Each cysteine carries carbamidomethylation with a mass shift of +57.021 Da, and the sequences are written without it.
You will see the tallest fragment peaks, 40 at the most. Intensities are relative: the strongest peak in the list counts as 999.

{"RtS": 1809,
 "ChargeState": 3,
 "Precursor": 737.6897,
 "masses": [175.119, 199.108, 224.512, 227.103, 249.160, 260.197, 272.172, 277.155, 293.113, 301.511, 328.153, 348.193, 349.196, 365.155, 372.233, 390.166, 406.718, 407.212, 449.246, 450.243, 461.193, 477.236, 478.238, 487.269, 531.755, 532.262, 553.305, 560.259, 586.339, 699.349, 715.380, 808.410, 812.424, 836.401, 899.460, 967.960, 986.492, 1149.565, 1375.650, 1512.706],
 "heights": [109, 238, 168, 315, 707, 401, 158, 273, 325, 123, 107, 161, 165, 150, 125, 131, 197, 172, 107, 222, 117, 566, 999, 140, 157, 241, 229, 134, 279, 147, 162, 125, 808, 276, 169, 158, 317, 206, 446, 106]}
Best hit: LYVDHAHPEYSSPEVTNPR 99%
PTMs: none
Precursor mass error: +3.6 ppm
Explained intensity: 60%
Cleavages seen: 12 of 18
Measured neutral mass: 2210.047 Da
Order not fixed by the main ion series: L1-Y2, V3-A6, P8-E9, T16-N17
Identified fragments:
y7	812.424
a2	249.160
y12	1375.650
internal EY	293.113
y9	986.492
internal PE	227.103
y5	586.339
b7	836.401
b2	277.155
internal PE-CO	199.108
y10	1149.565
y7++	406.718
y8	899.460
y6	715.380
y2	272.172
y17++	967.960
b9++	531.755
b6	699.349
y4	487.269
internal PEY	390.166
a7	808.410
internal DHAH	461.193
y1	175.119
y13	1512.706

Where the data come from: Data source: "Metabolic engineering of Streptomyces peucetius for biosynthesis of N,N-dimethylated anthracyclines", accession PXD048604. Source organism: Streptomyces peucetius subsp. caesius. Proteolysis was carried out with trypsin. The instrument in this experiment was Q Exactive HF; ions were fragmented by HCD.